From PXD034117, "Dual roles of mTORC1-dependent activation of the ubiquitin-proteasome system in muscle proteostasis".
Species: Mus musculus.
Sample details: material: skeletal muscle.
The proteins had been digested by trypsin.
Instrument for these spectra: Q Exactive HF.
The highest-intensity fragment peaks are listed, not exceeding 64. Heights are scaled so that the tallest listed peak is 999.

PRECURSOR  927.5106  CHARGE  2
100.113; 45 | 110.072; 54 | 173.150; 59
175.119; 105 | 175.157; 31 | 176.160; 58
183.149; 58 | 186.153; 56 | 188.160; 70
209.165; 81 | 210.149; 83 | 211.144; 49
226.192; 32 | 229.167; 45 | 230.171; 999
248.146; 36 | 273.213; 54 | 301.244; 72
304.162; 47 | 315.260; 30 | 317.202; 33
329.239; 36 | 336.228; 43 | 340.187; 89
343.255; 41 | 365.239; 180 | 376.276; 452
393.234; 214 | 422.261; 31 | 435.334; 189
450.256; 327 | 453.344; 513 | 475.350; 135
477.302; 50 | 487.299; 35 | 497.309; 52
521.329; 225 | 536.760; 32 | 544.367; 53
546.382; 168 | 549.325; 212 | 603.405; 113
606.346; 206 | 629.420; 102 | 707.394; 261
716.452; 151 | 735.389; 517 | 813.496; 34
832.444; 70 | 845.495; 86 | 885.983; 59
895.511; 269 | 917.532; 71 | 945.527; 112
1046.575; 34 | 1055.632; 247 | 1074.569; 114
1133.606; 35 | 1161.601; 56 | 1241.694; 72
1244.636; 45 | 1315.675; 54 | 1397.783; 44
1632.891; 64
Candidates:
  [+229.1629]-YGVGEPLESM[+15.9949]AVK[+229.1629], very high, 99%
Theoretical neutral mass: 1853.0010 Da | Precursor mass error: +3.0 ppm | Matched intensity: 70% | Cleavages seen: 12 of 12 | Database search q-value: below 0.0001 | Precursor neutral mass: 1853.007 Da | Residues the ladder does not order: none
Peak assignments: 230.171 intact tag | 340.187 internal EPL | 365.239 a1 | 376.276 y1 | 393.234 b1 | 422.261 a2 | 450.256 b2 | 475.350 y2 | 521.329 a3 | 546.382 y3 | 549.325 b3 | 606.346 b4 | 629.420 y4-CH4SO | 707.394 a5 | 716.452 y5-CH4SO | 735.389 b5 | 832.444 b6 | 845.495 y6-CH4SO | 895.511 p-CH4SO^2 | 917.532 a7 | 945.527 b7 | 1046.575 a8 | 1055.632 y8-CH4SO | 1074.569 b8 | 1133.606 a9 | 1161.601 b9 | 1241.694 y10-CH4SO | 1244.636 b10-CH4SO | 1315.675 b11-CH4SO | 1397.783 y12-CH4SO